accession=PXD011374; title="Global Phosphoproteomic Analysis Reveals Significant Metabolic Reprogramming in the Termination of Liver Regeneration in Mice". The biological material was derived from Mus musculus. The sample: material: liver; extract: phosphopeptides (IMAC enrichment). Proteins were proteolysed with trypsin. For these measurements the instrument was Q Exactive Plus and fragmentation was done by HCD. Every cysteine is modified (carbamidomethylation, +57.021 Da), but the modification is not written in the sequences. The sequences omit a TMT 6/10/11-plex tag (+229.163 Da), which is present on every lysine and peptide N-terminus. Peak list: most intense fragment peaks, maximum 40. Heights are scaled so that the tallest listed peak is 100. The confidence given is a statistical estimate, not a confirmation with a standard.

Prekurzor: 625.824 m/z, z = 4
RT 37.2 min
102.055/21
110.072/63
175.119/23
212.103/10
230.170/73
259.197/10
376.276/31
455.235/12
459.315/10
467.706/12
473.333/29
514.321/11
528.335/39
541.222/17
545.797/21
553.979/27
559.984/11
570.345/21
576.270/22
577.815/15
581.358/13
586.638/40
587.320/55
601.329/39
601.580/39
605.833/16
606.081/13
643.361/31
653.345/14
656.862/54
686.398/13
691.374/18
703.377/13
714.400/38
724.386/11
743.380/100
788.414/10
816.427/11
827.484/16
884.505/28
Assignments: 175.119 (y1 +R), 743.380 (y9), 656.862 (y12(2+) +PKD), 514.321 (b3 +NVA), 643.361 (b4 +E), 714.400 (b5 +A), 827.484 (b6 +L), 884.505 (b7 +G), 586.638 (b12(3+)), 691.374 (y13-98(2+)), 788.414 (y15-98(2+)), 545.797 (b9-98(2+)), 601.329 (parent-98(4+)), 212.103 (internal PGG), 570.345 (internal PKD), 102.055 (imm. E), 110.072 (imm. H), 230.170 (whole tag), 601.580 (parent-98(4+) 13C)
Shortlist:
#1 NVAEALGHS[+79.9663]PKDPGGGGGSVR (probable)
Modifications: phosphorylation on S9
Molecular formula: C97[13C]8H173N30[15N]2O36P
Calculated mass: 2499.2637 Da
Matched intensity: 62%
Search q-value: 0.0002
Source protein: Interferon regulatory factor 2-binding protein 1 (Irf2bp1, Q8R3Y8)
Position in protein: 428-448
Protein's organism: Mus musculus
Measured neutral mass: 2499.267 Da
Stretches of unproven order: N1-A3, H8-S9, P10-D12, P13-V20